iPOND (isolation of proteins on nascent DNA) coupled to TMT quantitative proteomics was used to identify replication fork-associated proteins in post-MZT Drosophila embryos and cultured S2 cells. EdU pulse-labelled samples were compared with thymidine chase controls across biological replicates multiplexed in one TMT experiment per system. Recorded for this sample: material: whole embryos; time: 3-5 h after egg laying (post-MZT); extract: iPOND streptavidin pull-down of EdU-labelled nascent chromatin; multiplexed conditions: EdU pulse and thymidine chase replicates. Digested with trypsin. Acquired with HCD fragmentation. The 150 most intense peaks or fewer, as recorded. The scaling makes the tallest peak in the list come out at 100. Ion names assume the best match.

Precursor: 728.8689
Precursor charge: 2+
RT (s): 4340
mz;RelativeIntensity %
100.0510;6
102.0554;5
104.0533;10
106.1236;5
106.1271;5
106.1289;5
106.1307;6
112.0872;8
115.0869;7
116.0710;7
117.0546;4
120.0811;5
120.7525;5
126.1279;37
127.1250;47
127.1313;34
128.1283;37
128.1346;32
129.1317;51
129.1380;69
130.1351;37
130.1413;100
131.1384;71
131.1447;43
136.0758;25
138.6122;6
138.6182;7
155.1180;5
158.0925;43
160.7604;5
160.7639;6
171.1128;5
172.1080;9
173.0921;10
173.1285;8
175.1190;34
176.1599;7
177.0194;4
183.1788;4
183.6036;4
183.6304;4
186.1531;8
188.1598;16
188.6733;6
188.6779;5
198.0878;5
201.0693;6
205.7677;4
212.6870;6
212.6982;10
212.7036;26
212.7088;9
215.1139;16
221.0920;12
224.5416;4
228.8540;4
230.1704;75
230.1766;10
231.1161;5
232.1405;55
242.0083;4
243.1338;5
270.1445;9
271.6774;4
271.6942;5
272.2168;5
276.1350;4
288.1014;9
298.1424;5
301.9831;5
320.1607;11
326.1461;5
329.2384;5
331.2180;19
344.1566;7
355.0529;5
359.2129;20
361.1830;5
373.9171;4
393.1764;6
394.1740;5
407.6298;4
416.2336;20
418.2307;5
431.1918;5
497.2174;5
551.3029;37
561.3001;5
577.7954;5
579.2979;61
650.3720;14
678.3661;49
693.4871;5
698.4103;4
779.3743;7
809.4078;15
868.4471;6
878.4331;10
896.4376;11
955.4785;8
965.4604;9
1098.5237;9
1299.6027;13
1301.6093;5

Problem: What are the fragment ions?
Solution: 175.1190 is y1 +R | 232.1405 is y2 +G | 361.1830 is y3 +E | 561.3001 is y5 +SI | 779.3743 is y7 +MS | 878.4331 is y8 +V | 1098.5237 is y10 +GY | 359.2129 is b1 +(tmt)-E | 416.2336 is b2 +G | 579.2979 is b3 +Y | 678.3661 is b4 +V | 809.4078 is b5 +M | 896.4376 is b6 +S | 158.0925 is y1-NH3 | 215.1139 is y2-NH3 | 344.1566 is y3-NH3 | 965.4604 is b7-H2O | 331.2180 is a1 | 551.3029 is a3 | 650.3720 is a4 | 868.4471 is a6 | 221.0920 is internal GY | 231.1161 is internal VM | 243.1338 is internal IE | 320.1607 is internal GYV | 102.0554 is imm. E | 104.0533 is imm. M | 112.0872 is imm. R-NH3 | 136.0758 is imm. Y | 230.1704 is whole tag | 126.1279 is tag reporter | 127.1250 is tag reporter | 127.1313 is tag reporter | 128.1283 is tag reporter | 128.1346 is tag reporter | 129.1317 is tag reporter | 129.1380 is tag reporter | 130.1351 is tag reporter | 130.1413 is tag reporter | 131.1384 is tag reporter | 131.1447 is tag reporter

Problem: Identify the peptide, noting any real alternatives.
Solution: (tmt)-EGYVMSSIEGR, confident

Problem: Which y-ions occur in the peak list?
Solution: y1, y2, y3, y5, y7, y8 and y10.

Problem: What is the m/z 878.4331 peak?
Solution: m/z 878.4331 is identified as y8, representing the last 8 residues (VMSSIEGR), charge 1+.